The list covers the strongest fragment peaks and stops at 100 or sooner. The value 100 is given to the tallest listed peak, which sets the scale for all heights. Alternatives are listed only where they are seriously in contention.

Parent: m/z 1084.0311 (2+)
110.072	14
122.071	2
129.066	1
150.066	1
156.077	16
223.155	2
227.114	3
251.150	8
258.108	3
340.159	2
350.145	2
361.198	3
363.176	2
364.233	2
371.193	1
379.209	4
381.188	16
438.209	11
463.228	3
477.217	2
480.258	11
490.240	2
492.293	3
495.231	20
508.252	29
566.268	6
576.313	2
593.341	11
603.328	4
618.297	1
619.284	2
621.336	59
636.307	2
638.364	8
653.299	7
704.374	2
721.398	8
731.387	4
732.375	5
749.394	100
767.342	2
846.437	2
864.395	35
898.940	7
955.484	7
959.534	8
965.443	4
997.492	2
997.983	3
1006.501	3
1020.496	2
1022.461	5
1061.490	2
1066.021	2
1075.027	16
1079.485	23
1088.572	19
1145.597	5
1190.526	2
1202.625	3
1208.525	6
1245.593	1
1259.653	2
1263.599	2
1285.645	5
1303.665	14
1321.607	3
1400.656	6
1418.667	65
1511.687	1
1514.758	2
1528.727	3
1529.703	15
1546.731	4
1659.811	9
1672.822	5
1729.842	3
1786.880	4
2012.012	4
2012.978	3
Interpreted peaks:
- 156.077: y_1
- 227.114: y_2
- 381.188: y_4
- 438.209: y_5
- 495.231: y_6
- 566.268: y_7
- 653.299: y_8
- 767.342: y_9
- 864.395: y_10
- 965.443: y_11
- 1022.461: y_12
- 1079.485: y_13
- 1208.525: y_14
- 1321.607: y_15
- 1418.667: y_16
- 1546.731: y_17
- 1659.811: y_18
- 898.940: y_19^2
- 955.484: y_20^2
- 129.066: b_2
- 258.108: b_3
- 371.193: b_4
- 508.252: b_5
- 621.336: b_6
- 749.394: b_7
- 959.534: b_9
- 1088.572: b_10
- 1145.597: b_11
- 1202.625: b_12
- 1303.665: b_13
- 1514.758: b_15
- 1672.822: b_17
- 1729.842: b_18
- 1786.880: b_19
- 1006.501: b_22^2
- 363.176: y_4-H2O
- 1190.526: y_14-H2O
- 1400.656: y_16-H2O
- 1528.727: y_17-H2O
- 1529.703: y_17-NH3
- 490.240: b_5-H2O
- 603.328: b_6-H2O
- 731.387: b_7-H2O
- 732.375: b_7-NH3
- 1285.645: b_13-H2O
- 997.492: b_22-H2O^2
- 997.983: b_22-NH3^2
- 480.258: a_5
- 593.341: a_6
- 721.398: a_7
- 1075.027: precursor-H2O^2
- 223.155: int. LH-CO
- 251.150: int. LH
- 364.233: int. LHL
- 379.209: int. HLQ
- 492.293: int. LHLQ
- 110.072: immonium H
Top hit: GAELHLQPLEGGTPNSAGGPGAH - secure, 99%
Molecular formula: C92H143N29O32
Precursor error: +1.0 ppm
Intensity explained: 92%
Protein match: A disintegrin and metalloproteinase with thrombospondin motifs 4 (ADAMTS4, O75173)
Position in protein: 157-179
Observed mass: 2166.048 Da
Residues whose order the peaks leave open: G1-A2, P20-G21

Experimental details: Sample from Homo sapiens. Fragmented using HCD.